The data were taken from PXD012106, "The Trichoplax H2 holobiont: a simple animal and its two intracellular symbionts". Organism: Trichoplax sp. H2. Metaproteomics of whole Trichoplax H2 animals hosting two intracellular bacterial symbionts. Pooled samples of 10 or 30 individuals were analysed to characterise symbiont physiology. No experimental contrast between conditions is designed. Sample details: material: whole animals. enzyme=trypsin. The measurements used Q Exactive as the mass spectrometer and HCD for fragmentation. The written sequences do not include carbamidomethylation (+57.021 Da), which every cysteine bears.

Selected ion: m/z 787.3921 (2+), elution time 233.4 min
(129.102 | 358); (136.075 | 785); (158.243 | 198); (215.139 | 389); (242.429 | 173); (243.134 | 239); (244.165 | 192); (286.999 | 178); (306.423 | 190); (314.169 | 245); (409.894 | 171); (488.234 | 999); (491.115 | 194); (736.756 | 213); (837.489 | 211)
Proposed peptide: ELAVQLGM[+15.9949]LDPDEK
Confidence: low
Alternatives: n/a
Annotated peaks: 488.234: y4 | 243.134: b2 | 314.169: b3 | 129.102: y1-H2O | 215.139: a2